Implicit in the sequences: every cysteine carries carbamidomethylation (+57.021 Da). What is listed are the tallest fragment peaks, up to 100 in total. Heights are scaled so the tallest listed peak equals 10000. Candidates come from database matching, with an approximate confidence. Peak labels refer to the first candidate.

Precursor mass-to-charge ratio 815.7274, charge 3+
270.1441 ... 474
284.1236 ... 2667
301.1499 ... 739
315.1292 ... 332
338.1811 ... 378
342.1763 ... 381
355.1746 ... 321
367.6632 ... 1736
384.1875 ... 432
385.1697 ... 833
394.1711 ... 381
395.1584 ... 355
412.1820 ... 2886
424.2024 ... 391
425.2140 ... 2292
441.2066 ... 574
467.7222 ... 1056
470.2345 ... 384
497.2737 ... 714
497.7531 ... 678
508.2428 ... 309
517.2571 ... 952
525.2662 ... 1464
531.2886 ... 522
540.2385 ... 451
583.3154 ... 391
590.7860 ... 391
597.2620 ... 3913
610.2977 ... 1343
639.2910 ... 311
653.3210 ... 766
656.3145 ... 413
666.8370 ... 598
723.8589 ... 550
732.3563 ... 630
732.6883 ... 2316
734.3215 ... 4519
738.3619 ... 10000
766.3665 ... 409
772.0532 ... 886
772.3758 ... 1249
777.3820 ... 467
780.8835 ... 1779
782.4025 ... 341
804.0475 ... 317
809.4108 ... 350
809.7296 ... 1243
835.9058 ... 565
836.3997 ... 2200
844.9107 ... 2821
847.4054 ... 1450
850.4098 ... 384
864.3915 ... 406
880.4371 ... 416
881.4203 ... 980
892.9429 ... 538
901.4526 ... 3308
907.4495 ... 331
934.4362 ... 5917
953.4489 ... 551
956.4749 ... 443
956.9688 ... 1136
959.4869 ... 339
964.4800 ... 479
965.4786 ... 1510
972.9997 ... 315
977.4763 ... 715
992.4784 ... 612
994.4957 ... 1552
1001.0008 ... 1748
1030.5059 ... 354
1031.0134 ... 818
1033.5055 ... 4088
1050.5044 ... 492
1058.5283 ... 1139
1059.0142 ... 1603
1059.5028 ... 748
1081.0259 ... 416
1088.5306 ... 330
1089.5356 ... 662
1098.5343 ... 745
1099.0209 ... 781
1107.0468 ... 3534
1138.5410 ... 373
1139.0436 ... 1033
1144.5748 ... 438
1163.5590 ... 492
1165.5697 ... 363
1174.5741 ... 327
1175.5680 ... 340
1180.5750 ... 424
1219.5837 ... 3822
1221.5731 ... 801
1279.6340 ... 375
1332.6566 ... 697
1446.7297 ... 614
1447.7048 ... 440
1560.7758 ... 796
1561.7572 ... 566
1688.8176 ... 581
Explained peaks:
| m/z | ion |
|---|---|
| 284.1236 | int(PDA) |
| 315.1292 | int(DAQ) |
| 338.1811 | y2 |
| 342.1763 | int(NNL) |
| 367.6632 | y6++ |
| 385.1697 | int(TPDA) |
| 412.1820 | int(PDAQ) |
| 424.2024 | y7++ |
| 425.2140 | y3 |
| 467.7222 | y8++ |
| 470.2345 | int(LQNN) |
| 517.2571 | y9++ |
| 525.2662 | int(PDAQL) |
| 540.2385 | y4 |
| 597.2620 | y5 |
| 610.2977 | y10++ |
| 653.3210 | int(PDAQLQ) |
| 666.8370 | y11++ |
| 723.8589 | y12++ |
| 734.3215 | y6 |
| 738.3619 | y19+++ |
| 772.3758 | y13-NH3++ |
| 780.8835 | y13++ |
| 809.7296 | parent-H2O+++ |
| 835.9058 | y14-H2O++ |
| 836.3997 | y14-NH3++ |
| 844.9107 | y14++ |
| 847.4054 | y7 |
| 892.9429 | y15-NH3++ |
| 901.4526 | y15++ |
| 934.4362 | y8 |
| 956.4749 | y16-H2O++ |
| 956.9688 | y16-NH3++ |
| 965.4786 | y16++ |
| 992.4784 | y17-NH3++ |
| 1001.0008 | y17++ |
| 1033.5055 | y9 |
| 1098.5343 | y19-NH3++ |
| 1107.0468 | y19++ |
| 1219.5837 | y10 |
| 1332.6566 | y11 |
| 1446.7297 | y12 |
| 1688.8176 | y14 |
Possible sequences:
1. MTPDAQLQNNLWVSLHGDSYR [0.99]
Calculated mass: 2444.1543 Da
Precursor error: +2.5 ppm
Explained intensity: 70%
Backbone bonds with an ion: 17 of 20
Protein match: Helix-turn-helix transcriptional regulator (HNV28_10590, A0A7Y4IGL3)
Observed mass: 2444.160 Da
Order not shown by the fragments: M1-T2, P3-D4, Y20-R21

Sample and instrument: organism=Myxococcus xanthus. Sample details: material: cells; treatment: biotin 100 µM and cephalexin 35 µg/ml; time: 4 h; medium: 1% CTT liquid medium; extract: streptavidin enrichment of biotinylated proteins, on-bead tryptic digest. The digestion used trypsin. Peptides were fragmented with HCD and the spectra were recorded on Orbitrap Exploris 480.